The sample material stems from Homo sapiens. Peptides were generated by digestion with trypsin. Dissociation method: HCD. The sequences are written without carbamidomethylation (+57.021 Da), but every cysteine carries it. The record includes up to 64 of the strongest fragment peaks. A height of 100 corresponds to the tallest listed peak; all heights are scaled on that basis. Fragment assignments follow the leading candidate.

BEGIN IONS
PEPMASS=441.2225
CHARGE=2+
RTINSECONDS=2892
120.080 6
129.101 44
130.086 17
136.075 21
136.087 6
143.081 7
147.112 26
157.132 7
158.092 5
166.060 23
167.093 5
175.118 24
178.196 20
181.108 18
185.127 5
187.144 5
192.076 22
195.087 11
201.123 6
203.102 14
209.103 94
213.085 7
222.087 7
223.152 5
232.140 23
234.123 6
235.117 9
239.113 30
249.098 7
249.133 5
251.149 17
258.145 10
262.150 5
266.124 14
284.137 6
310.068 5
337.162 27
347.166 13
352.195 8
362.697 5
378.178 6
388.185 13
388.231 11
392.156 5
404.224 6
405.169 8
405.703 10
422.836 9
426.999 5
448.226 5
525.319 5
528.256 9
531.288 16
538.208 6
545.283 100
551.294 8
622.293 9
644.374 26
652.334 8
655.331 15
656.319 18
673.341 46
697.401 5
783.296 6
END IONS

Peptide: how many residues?
Peptide length = 7 residues.

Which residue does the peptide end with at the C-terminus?
Arginine, i.e. R.

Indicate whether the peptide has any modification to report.
No, none to report.

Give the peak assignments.
y1-17	158.092
y1	175.118
a2	181.108
b2	209.103
y2	262.150
b3	337.162
y6^2	405.703
y3	448.226
y4-17	528.256
y4	545.283
y5-18	655.331
y5-17	656.319
y5	673.341

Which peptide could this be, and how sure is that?
AHQPWSR
Match probability: 0.99

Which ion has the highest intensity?
Peak m/z 545.283 -> y4: the last 4 residues (PWSR), charge 1+.